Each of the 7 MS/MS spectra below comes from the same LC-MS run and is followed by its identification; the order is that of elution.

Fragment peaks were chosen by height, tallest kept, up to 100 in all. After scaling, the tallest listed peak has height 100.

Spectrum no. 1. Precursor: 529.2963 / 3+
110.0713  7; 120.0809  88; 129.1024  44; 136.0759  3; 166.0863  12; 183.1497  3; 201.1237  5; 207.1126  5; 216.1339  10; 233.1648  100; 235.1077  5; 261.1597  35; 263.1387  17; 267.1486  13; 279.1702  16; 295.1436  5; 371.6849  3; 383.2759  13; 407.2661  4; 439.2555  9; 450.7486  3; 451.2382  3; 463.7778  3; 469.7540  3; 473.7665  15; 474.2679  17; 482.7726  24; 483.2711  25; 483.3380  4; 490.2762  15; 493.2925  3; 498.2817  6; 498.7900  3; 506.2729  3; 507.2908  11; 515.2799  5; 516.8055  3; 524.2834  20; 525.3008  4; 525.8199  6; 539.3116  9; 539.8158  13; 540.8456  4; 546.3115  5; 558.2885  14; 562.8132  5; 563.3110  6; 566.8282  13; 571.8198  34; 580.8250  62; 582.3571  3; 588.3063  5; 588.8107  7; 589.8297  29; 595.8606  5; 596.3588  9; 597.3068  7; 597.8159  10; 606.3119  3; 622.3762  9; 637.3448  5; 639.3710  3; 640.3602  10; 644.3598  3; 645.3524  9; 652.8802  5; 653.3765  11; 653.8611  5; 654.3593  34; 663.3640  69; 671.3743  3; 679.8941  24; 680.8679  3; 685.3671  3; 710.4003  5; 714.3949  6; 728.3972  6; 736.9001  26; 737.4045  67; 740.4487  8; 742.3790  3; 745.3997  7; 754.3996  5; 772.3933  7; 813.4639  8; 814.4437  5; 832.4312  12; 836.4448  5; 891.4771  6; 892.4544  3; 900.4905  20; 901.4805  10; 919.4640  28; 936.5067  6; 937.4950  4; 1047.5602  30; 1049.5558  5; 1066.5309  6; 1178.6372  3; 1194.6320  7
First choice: IFFSVRPGTSSKIF
Confidence: 0.99
Other possibilities: none
Chemical formula: C76H116N18O19
Theoretical neutral mass: 1584.8664 Da
Measured neutral mass: 1584.867 Da
Order not fixed by the main ion series: V5-R6, P7-S11
Fragment annotation: 166.09 is y(1), 279.17 is y(2), 407.27 is y(3), 836.44 is y(8), 546.31 is y(10)++, 589.83 is y(11)++, 663.36 is y(12)++, 736.90 is y(13)++, 261.16 is b(2), 654.36 is b(12)++, 580.83 is y(11)-H2O++, 645.35 is b(12)-H2O++, 233.16 is a(2), 490.28 is internal FSVR, 558.29 is internal PGTSSK, 120.08 is Imm-F

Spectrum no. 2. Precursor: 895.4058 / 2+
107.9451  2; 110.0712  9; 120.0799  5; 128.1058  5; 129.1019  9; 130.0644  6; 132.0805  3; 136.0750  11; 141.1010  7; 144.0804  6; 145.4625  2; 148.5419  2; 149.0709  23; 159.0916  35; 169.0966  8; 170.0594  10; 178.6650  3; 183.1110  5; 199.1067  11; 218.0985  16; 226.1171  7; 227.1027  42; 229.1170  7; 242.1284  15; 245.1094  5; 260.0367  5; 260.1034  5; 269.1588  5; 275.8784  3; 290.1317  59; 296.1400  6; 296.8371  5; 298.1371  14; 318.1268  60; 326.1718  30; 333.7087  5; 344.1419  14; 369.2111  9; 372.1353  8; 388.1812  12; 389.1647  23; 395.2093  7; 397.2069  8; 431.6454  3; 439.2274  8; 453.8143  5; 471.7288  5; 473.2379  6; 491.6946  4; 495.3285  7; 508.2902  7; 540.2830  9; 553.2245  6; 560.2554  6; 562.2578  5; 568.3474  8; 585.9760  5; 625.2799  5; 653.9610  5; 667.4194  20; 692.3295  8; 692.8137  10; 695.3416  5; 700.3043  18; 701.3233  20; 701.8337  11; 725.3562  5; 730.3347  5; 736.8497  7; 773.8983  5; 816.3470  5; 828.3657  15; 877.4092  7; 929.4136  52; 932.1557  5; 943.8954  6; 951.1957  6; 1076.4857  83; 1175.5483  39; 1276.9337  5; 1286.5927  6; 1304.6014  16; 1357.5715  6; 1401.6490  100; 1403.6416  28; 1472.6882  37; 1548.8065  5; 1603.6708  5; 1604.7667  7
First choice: WMAPEVFTQC(cam)TRYT
Confidence: 0.99
Other possibilities: none
Chemical formula: C80H116N20O23S2
Theoretical neutral mass: 1788.7964 Da
Measured neutral mass: 1788.797 Da
Order not fixed by the main ion series: W1-M2, R12-T14
Fragment annotation: 439.23 is y(3), 540.28 is y(4), 700.30 is y(5), 828.37 is y(6), 929.41 is y(7), 1076.49 is y(8), 1175.55 is y(9), 1304.60 is y(10), 1401.65 is y(11), 701.32 is y(11)++, 1472.69 is y(12), 736.85 is y(12)++, 318.13 is b(2), 389.16 is b(3), 1286.59 is y(10)-H2O, 692.33 is y(11)-H2O++, 692.81 is y(11)-NH3++, 290.13 is a(2), 141.10 is internal AP-CO, 169.10 is internal AP, 199.11 is internal PE-CO, 227.10 is internal PE, 229.12 is internal EV, 298.14 is internal APE, 326.17 is internal PEV, 397.21 is internal APEV, 473.24 is internal PEVF, 120.08 is Imm-F, 136.08 is Imm-Y, 159.09 is Imm-W

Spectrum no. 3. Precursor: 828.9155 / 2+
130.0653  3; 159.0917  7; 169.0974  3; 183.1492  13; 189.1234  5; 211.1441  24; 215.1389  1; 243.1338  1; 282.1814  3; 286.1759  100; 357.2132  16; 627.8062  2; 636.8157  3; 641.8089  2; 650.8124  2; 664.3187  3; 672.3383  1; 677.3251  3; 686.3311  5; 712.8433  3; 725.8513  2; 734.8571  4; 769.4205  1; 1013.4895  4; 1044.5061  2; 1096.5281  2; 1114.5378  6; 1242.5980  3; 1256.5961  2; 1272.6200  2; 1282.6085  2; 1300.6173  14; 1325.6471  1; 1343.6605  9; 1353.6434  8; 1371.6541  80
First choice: ELEQLREDTWAPLG
Confidence: 0.99
Other possibilities: none
Chemical formula: C73H113N19O25
Theoretical neutral mass: 1655.8155 Da
Measured neutral mass: 1655.816 Da
Order not fixed by the main ion series: E1-L2, E3-L5, E7-D8, L13-G14
Fragment annotation: 189.12 is y(2), 286.18 is y(3), 357.21 is y(4), 1044.51 is y(9), 243.13 is b(2), 769.42 is b(6), 1013.49 is b(8), 1114.54 is b(9), 1300.62 is b(10), 650.81 is b(10)++, 1371.65 is b(11), 686.33 is b(11)++, 734.86 is b(12)++, 1096.53 is b(9)-H2O, 1282.61 is b(10)-H2O, 641.81 is b(10)-H2O++, 1353.64 is b(11)-H2O, 677.33 is b(11)-H2O++, 725.85 is b(12)-H2O++, 215.14 is a(2), 1272.62 is a(10), 1343.66 is a(11), 169.10 is internal AP, 183.15 is internal PL-CO, 211.14 is internal PL, 282.18 is internal APL, 159.09 is Imm-W

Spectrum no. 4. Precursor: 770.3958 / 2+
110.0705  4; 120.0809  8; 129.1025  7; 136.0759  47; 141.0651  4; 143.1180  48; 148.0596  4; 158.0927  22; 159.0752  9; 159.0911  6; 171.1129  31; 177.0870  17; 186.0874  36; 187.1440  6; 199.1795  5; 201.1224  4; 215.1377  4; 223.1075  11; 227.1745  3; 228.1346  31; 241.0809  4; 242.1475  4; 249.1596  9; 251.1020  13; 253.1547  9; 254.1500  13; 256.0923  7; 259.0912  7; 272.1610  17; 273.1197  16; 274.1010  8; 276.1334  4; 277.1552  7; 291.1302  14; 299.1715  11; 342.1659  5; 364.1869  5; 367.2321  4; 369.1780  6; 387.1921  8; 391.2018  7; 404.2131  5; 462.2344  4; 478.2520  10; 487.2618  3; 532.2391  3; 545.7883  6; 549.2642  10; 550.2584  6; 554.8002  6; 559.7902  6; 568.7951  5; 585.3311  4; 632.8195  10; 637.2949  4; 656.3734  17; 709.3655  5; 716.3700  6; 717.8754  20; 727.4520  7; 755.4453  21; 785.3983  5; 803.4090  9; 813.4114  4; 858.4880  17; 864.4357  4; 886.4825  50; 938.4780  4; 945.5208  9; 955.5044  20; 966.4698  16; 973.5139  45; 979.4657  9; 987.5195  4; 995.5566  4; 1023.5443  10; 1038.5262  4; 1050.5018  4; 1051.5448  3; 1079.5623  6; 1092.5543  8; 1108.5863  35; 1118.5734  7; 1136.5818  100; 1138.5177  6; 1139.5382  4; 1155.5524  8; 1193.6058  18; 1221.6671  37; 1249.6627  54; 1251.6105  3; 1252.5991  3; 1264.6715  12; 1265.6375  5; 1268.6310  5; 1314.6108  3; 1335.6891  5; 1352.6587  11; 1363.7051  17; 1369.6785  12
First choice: AVTIDRVMSYLNAS
Confidence: 0.99
Other possibilities: none
Chemical formula: C66H110N18O22S
Theoretical neutral mass: 1538.7763 Da
Measured neutral mass: 1538.777 Da
Order not fixed by the main ion series: A1-V2, D5-R6
Fragment annotation: 177.09 is y(2), 291.13 is y(3), 404.21 is y(4), 1155.55 is y(10), 1268.63 is y(11), 1369.68 is y(12), 171.11 is b(2), 272.16 is b(3), 656.37 is b(6), 755.45 is b(7), 886.48 is b(8), 973.51 is b(9), 487.26 is b(9)++, 1136.58 is b(10), 568.80 is b(10)++, 1249.66 is b(11), 1363.71 is b(12), 717.88 is b(13)++, 159.08 is y(2)-H2O, 273.12 is y(3)-H2O, 274.10 is y(3)-NH3, 387.19 is y(4)-NH3, 549.26 is y(5)-H2O, 1138.52 is y(10)-NH3, 1251.61 is y(11)-NH3, 1352.66 is y(12)-NH3, 254.15 is b(3)-H2O, 367.23 is b(4)-H2O, 955.50 is b(9)-H2O, 478.25 is b(9)-H2O++, 1118.57 is b(10)-H2O, 559.79 is b(10)-H2O++, 709.37 is b(13)-NH3++, 143.12 is a(2), 727.45 is a(7), 858.49 is a(8), 945.52 is a(9), 1108.59 is a(10), 1221.67 is a(11), 158.09 is internal NA-CO, 186.09 is internal NA, 187.14 is internal TI-CO, 201.12 is internal VT, 215.14 is internal TI, 223.11 is internal SY-CO, 228.13 is internal LN, 249.16 is internal YL-CO, 251.10 is internal SY, 277.16 is internal YL, 299.17 is internal LNA, 364.19 is internal SYL, 462.23 is internal YLNA, 136.08 is Imm-Y

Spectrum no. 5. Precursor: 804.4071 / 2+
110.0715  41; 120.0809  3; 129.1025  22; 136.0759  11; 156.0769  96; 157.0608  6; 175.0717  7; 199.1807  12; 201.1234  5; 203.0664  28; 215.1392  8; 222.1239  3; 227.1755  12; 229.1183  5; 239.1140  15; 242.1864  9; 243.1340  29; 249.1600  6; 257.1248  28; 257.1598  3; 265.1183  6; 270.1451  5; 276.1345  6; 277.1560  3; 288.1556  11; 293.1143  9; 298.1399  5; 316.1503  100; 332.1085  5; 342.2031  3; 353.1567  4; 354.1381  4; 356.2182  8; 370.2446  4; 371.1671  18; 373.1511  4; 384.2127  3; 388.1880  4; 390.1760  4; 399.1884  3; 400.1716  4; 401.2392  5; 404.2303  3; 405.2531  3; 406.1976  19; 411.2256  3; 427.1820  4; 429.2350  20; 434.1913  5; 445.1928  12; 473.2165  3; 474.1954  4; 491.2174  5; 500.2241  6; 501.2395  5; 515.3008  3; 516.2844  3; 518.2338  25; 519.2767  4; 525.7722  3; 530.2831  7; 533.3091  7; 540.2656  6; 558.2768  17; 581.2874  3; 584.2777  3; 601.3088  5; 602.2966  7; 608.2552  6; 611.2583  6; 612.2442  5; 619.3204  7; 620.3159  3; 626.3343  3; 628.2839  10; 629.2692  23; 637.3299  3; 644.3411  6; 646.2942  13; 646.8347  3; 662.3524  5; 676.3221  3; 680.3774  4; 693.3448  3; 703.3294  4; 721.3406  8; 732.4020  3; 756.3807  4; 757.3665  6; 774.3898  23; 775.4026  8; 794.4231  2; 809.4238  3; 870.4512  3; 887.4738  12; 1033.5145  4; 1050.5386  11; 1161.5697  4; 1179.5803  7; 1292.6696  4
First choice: SDILEYLKQFNTH
Confidence: 0.99
Other possibilities: none
Chemical formula: C73H110N18O23
Theoretical neutral mass: 1606.7991 Da
Measured neutral mass: 1606.800 Da
Order not fixed by the main ion series: S1-D2
Fragment annotation: 156.08 is y(1), 257.12 is y(2), 371.17 is y(3), 518.23 is y(4), 646.29 is y(5), 774.39 is y(6), 887.47 is y(7), 1050.54 is y(8), 525.77 is y(8)++, 1179.58 is y(9), 1292.67 is y(10), 646.83 is y(10)++, 203.07 is b(2), 316.15 is b(3), 429.24 is b(4), 558.28 is b(5), 721.34 is b(6), 239.11 is y(2)-H2O, 353.16 is y(3)-H2O, 354.14 is y(3)-NH3, 500.22 is y(4)-H2O, 628.28 is y(5)-H2O, 629.27 is y(5)-NH3, 756.38 is y(6)-H2O, 757.37 is y(6)-NH3, 870.45 is y(7)-NH3, 1033.51 is y(8)-NH3, 1161.57 is y(9)-H2O, 581.29 is y(9)-H2O++, 298.14 is b(3)-H2O, 411.23 is b(4)-H2O, 540.27 is b(5)-H2O, 703.33 is b(6)-H2O, 175.07 is a(2), 288.16 is a(3), 401.24 is a(4), 530.28 is a(5), 693.34 is a(6), 199.18 is internal IL-CO, 201.12 is internal DI-CO, 215.14 is internal LE-CO, 227.18 is internal IL, 229.12 is internal DI, 242.19 is internal LK, 243.13 is internal LE, 249.16 is internal YL-CO, 257.16 is internal KQ, 265.12 is internal EY-CO, 276.13 is internal QF, 277.16 is internal YL, 293.11 is internal EY, 342.20 is internal DIL, 356.22 is internal ILE, 370.24 is internal LKQ, 388.19 is internal LEY-H2O, 390.18 is internal QFN, 404.23 is internal KQF, 405.25 is internal YLK, 406.20 is internal LEY, 533.31 is internal YLKQ, 110.07 is Imm-H, 120.08 is Imm-F, 136.08 is Imm-Y

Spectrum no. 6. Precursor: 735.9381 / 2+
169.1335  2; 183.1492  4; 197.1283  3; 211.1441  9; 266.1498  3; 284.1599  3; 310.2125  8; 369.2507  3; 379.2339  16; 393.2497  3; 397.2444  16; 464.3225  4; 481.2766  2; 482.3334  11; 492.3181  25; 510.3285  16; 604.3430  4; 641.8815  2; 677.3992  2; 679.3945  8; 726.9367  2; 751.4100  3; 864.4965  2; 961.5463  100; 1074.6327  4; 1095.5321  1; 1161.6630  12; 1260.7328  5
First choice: LPVSIPLFGRTTAV
Confidence: 0.99
Other possibilities: none
Chemical formula: C69H115N17O18
Theoretical neutral mass: 1469.8606 Da
Measured neutral mass: 1469.862 Da
Order not fixed by the main ion series: G9-T12
Fragment annotation: 604.34 is y(6), 751.41 is y(7), 864.50 is y(8), 961.55 is y(9), 481.28 is y(9)++, 1074.63 is y(10), 1161.66 is y(11), 1260.73 is y(12), 679.39 is y(13)++, 211.14 is b(2), 310.21 is b(3), 397.24 is b(4), 510.33 is b(5), 641.88 is b(12)++, 677.40 is b(13)++, 379.23 is b(4)-H2O, 492.32 is b(5)-H2O, 183.15 is a(2), 369.25 is a(4), 482.33 is a(5), 726.94 is precursor-H2O++, 169.13 is internal PV-CO, 197.13 is internal PV, 266.15 is internal PVS-H2O, 284.16 is internal PVS

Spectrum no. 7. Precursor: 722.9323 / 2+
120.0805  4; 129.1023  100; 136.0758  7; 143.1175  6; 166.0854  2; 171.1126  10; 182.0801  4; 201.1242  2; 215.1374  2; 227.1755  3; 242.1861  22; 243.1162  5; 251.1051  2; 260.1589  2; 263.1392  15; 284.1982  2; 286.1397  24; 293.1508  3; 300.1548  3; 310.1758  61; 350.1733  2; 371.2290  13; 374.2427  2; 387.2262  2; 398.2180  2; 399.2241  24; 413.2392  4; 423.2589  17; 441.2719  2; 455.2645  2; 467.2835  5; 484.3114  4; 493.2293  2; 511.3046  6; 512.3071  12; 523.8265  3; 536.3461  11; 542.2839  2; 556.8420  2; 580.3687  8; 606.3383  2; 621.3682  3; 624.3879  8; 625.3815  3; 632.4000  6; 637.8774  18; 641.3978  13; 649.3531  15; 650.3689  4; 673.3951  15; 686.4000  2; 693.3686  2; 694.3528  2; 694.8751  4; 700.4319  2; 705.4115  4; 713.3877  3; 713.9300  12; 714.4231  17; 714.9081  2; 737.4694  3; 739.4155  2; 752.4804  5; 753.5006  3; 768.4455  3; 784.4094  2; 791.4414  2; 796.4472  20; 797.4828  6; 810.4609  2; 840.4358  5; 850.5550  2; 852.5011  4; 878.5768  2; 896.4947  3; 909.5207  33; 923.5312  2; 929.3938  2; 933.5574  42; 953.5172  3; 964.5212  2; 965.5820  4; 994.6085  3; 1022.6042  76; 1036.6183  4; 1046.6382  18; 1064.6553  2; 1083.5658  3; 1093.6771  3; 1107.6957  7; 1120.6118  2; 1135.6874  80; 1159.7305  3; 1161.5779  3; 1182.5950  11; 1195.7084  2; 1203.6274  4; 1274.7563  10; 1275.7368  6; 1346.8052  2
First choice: VADLIHFLLLKY
Confidence: 0.99
Other possibilities: none
Chemical formula: C72H113N15O16
Theoretical neutral mass: 1443.8490 Da
Measured neutral mass: 1443.850 Da
Order not fixed by the main ion series: H6-F7
Fragment annotation: 182.08 is y(1), 310.18 is y(2), 423.26 is y(3), 536.35 is y(4), 933.56 is y(7), 467.28 is y(7)++, 1046.64 is y(8), 523.83 is y(8)++, 1159.73 is y(9), 580.37 is y(9)++, 1274.76 is y(10), 637.88 is y(10)++, 673.40 is y(11)++, 171.11 is b(2), 286.14 is b(3), 399.22 is b(4), 512.31 is b(5), 796.45 is b(7), 909.52 is b(8), 455.26 is b(8)++, 1022.60 is b(9), 1135.69 is b(10), 632.40 is b(11)++, 293.15 is y(2)-NH3, 143.12 is a(2), 371.23 is a(4), 484.31 is a(5), 768.45 is a(7), 994.61 is a(9), 1107.70 is a(10), 713.93 is precursor-H2O++, 714.42 is precursor-NH3++, 227.18 is internal LI, 242.19 is internal LK, 300.15 is internal ADL, 374.24 is internal FLL, 398.22 is internal IHF, 413.24 is internal ADLI, 511.30 is internal LIHF, 120.08 is Imm-F, 136.08 is Imm-Y

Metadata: Sample details: run type: standard. The peptide ions were fragmented by HCD. Material: synthetic peptides.